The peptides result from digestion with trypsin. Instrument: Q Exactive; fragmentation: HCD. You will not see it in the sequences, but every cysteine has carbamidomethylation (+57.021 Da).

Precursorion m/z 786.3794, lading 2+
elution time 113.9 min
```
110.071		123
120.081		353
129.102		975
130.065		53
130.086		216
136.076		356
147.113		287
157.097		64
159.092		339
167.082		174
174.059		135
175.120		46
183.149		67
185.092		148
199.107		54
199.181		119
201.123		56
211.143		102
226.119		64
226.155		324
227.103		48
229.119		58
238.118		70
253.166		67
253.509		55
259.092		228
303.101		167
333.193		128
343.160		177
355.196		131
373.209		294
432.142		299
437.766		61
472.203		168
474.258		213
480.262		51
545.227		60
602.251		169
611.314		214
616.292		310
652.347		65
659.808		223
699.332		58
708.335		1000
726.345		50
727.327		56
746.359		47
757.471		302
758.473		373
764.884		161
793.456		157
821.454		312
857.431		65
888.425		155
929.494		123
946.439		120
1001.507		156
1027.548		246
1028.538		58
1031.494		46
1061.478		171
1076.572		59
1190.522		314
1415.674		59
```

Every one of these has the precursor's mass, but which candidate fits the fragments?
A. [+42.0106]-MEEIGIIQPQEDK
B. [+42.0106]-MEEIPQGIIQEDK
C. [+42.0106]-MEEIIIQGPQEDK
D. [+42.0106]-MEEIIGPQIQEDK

(A)
Matched b and y fragment ions: 9 for A, 7 for B, 7 for C and 7 for D.

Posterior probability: 90%
Peaks accounted for: y1-H2O at 129.102 | y5 at 616.292 | b3 at 432.142 | y1 at 147.113 | y9 at 1027.548 | y1-NH3 at 130.086 | b5 at 602.251 | b2 at 303.101 | b1 at 174.059 | y7 at 857.431 | b4 at 545.227 | y6-NH3 at 727.327 | y6-H2O at 726.345